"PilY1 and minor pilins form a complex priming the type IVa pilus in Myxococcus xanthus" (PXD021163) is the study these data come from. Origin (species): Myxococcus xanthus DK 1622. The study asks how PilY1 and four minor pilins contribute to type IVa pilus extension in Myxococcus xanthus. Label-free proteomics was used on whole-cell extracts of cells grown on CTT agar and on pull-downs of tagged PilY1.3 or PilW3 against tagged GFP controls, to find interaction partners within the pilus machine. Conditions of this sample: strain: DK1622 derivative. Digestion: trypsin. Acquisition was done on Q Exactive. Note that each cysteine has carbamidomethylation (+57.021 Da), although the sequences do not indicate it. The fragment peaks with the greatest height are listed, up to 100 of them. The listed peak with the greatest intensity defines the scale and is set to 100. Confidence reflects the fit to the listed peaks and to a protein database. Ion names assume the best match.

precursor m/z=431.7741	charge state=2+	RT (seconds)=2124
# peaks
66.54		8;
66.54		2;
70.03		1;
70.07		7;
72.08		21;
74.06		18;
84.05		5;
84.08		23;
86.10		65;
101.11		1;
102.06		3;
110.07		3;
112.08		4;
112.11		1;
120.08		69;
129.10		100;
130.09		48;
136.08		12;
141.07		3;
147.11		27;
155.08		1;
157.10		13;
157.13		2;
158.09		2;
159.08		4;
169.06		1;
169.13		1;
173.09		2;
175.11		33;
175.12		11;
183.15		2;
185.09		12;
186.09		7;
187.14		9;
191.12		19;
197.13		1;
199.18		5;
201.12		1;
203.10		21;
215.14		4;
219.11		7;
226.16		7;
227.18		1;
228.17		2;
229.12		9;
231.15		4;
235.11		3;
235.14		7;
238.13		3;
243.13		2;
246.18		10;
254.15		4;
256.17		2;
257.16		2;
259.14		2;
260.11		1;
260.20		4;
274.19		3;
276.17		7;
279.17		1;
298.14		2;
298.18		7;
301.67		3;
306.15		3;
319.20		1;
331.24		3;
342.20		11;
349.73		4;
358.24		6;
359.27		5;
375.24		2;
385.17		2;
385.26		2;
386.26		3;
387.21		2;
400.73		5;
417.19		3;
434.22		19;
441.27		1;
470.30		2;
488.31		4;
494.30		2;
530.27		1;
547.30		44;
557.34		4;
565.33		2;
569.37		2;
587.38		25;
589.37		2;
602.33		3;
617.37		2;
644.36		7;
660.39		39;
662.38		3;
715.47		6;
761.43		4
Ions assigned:
147.11 → y1 +K
246.18 → y2 +V
359.27 → y3 +I
488.31 → y4 +E
587.38 → y5 +V
715.47 → y6 +K
358.24 → y6²⁺
276.17 → b2 +FK
375.24 → b3 +V
617.37 → b5 +EI
129.10 → y1-H2O
130.09 → y1-NH3
228.17 → y2-H2O
470.30 → y4-H2O
569.37 → y5-H2O
349.73 → y6-NH3²⁺
259.14 → b2-NH3
589.37 → a5
342.20 → internal-VEI
441.27 → internal-VEIV
72.08 → Imm-V
84.05 → Imm-E-H2O
84.08 → Imm-K-NH3
86.10 → Imm-L/I
101.11 → Imm-K
102.06 → Imm-E
120.08 → Imm-F
Peptide: FKVEIVK
Assignment confidence: 0.99
PTMs: none
Elemental formula: C42H71N9O10
Calculated mass: 861.5324 Da
Error: +1.5 ppm
Bonds covered: 6 of 6
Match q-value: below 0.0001
Order not fixed by the main ion series: none